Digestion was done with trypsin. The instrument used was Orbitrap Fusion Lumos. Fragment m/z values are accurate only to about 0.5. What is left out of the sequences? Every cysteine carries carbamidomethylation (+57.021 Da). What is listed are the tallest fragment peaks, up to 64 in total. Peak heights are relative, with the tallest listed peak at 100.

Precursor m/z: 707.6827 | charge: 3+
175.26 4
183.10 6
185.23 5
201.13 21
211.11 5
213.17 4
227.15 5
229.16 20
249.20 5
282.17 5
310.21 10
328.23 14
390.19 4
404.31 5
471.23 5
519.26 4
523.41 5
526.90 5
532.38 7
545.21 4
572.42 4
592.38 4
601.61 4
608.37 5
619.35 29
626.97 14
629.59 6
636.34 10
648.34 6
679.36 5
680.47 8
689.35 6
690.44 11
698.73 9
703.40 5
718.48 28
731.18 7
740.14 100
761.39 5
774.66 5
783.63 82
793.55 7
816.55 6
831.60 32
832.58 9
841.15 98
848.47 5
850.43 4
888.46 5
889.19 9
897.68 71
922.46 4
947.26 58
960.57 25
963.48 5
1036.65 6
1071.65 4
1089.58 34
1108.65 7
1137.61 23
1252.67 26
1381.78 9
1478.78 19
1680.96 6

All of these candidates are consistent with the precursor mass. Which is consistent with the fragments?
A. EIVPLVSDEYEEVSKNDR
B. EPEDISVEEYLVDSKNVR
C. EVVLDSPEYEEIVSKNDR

Candidate C. Matched b and y ions per candidate: 6 for A, 4 for B and 22 for C.

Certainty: 99%
Ion assignments:
| m/z | ion |
|---|---|
| 175.26 | y1 |
| 404.31 | y3 |
| 532.38 | y4 |
| 619.35 | y5 |
| 718.48 | y6 |
| 831.60 | y7 |
| 960.57 | y8 |
| 1089.58 | y9 |
| 545.21 | y9^2 |
| 1252.67 | y10 |
| 626.97 | y10^2 |
| 1381.78 | y11 |
| 1478.78 | y12 |
| 740.14 | y12^2 |
| 783.63 | y13^2 |
| 1680.96 | y14 |
| 841.15 | y14^2 |
| 897.68 | y15^2 |
| 947.26 | y16^2 |
| 229.16 | b2 |
| 328.23 | b3 |
| 1071.65 | y9-18 |
| 888.46 | y15-18^2 |
| 889.19 | y15-17^2 |
| 211.11 | b2-18 |
| 572.42 | b10-18^2 |
| 850.43 | b15-18^2 |
| 201.13 | a2 |
| 310.21 | b3-18 or y5^2 |
| 832.58 | y7 iso1 |